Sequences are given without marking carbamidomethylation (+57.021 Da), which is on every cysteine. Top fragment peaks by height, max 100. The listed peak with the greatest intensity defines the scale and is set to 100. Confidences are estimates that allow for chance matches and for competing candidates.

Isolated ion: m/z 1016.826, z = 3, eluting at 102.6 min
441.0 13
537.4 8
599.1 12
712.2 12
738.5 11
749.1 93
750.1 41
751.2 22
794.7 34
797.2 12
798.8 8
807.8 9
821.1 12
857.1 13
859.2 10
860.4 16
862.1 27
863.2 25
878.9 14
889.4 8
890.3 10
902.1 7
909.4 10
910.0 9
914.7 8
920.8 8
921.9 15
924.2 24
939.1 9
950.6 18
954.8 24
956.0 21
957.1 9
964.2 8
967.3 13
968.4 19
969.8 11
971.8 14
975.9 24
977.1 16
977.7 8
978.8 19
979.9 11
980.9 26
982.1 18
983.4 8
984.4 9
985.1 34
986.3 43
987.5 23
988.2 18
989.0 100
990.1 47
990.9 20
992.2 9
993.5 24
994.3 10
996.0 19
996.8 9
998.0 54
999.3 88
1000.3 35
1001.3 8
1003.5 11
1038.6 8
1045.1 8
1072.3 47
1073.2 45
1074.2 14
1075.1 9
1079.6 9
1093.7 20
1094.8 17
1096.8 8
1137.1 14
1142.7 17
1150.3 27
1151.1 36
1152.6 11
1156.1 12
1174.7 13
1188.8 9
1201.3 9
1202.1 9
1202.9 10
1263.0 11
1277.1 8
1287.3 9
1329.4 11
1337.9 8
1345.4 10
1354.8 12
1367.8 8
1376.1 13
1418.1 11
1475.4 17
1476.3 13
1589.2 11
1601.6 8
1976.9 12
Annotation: y6 749.1; y7 862.1; y9 1072.3; y10 1201.3; y11 1329.4; y23(2+) 1337.9; b7 821.1; b13 1475.4; b13(2+) 738.5; b14(2+) 794.7; b15(2+) 860.4; b16(2+) 924.2; b17(2+) 989.0; b19(2+) 1093.7; b20(2+) 1150.3; y6 13C 750.1; y10 13C 1202.1; b13 13C 1476.3
Hits:
#1 TLCEDSDPMDVLVLMQEPILPGCFLR | 90%
Observed mass: 3047.456 Da | Residues whose order the peaks leave open: T1-C3, E4-D7, P8-V13, P18-I19, P21-R26

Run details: Proteins were proteolysed with trypsin. Method used for fragmentation: CID. Fragment tolerance: 0.5 m/z.